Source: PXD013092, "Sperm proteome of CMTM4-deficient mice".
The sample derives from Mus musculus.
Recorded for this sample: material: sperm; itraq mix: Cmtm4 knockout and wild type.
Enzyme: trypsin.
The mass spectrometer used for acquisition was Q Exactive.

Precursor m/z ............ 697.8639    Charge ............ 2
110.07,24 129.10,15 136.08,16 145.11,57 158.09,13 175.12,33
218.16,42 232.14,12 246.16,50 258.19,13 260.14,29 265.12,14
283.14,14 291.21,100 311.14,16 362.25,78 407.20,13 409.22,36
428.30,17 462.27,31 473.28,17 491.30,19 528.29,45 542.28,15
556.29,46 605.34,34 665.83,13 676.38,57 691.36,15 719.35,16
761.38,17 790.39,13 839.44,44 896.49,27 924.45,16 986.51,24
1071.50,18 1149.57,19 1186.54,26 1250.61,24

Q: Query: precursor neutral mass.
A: Neutral mass: 1393.713 Da; formula: (m/z − 1.00728) × 2.

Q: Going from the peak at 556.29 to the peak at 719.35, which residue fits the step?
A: For a gap of 163.06, the match is tyrosine (Y), with residue mass 163.06.

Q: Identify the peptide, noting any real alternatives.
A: (+144.10)-TYFYANEAK(+144.10)
Confidence in the match: 99%
Also possible: n/a

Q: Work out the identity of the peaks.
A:
mz,ion
291.21,y1
362.25,y2
676.38,y5
145.11,cleaved tag
246.16,b1
556.29,b3
528.29,a3
839.44,y6
218.16,a1
409.22,b2
605.34,y4
986.51,y7
491.30,y3
1149.57,y8
473.28,y3-18
136.08,Imm-Y
311.14,int. YF
719.35,b4
691.36,a4
283.14,int. YF-28
790.39,b5

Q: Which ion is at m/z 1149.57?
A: At m/z 1149.57: y8, corresponding to the last 8 residues (YFYANEAK), charge 1+.

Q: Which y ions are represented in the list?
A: y1, y2, y3, y4, y5, y6, y7 and y8.

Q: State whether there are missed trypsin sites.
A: No, none.